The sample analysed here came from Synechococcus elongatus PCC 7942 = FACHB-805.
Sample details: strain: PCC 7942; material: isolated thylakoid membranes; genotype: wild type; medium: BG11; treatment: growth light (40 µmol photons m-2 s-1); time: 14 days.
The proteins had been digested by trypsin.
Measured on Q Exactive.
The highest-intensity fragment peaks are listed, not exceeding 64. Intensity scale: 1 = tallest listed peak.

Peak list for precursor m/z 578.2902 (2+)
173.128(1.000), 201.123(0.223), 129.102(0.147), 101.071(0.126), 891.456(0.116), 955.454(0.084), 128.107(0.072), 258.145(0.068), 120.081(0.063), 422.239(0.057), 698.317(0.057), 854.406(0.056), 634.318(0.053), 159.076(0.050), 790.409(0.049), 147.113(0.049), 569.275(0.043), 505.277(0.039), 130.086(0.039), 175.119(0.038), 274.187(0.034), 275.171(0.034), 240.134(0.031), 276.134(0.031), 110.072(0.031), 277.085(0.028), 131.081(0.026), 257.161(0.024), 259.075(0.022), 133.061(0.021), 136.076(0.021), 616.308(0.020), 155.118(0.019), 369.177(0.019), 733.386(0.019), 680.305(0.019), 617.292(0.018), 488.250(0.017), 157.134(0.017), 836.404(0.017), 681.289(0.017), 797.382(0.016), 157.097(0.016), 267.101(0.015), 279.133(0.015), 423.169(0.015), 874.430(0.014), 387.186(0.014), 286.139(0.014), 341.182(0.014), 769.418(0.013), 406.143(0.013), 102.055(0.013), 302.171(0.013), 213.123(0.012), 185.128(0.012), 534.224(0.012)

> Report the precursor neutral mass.
Applying (m/z − 1.00728) × 2 yields 1154.566 Da.

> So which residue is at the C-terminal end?
Lysine [K].

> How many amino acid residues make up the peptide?
Residue count: 10.

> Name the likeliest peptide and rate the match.
TVTGVEM[Oxidation]FQK
Certainty: firm

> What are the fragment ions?
101.07 [imm(Q)], 102.06 [imm(E)], 120.08 [imm(F)], 129.10 [y1-H2O], 130.09 [y1-NH3], 131.08 [int. TG-CO], 147.11 [y1], 157.10 [int. GV], 159.08 [int. TG], 173.13 [a2], 201.12 [b2], 257.16 [y2-H2O], 258.15 [y2-NH3], 259.08 [int. EM[Oxidation]-H2O], 275.17 [y2], 276.13 [int. FQ], 277.09 [int. EM[Oxidation]], 286.14 [int. GVE], 302.17 [b3], 341.18 [b4-H2O], 387.19 [int. TGVE], 422.24 [y3], 423.17 [int. M[Oxidation]FQ], 505.28 [y4-CH4SO], 569.28 [y4], 634.32 [y5-CH4SO], 680.31 [y5-H2O], 681.29 [y5-NH3], 698.32 [y5], 733.39 [y6-CH4SO], 790.41 [y7-CH4SO], 797.38 [y6], 836.40 [y7-H2O], 854.41 [y7], 891.46 [y8-CH4SO], 955.45 [y8]

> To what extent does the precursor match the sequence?
Error in ppm: +1.5 (calculated m/z 578.2894).

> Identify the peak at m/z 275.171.
m/z 275.171 is due to y2, that is, the last 2 residues (QK), charge 1+.

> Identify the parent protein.
Elongation factor Tu (tuf, P33171), residues 265 to 274.

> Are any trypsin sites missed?
Count: 0.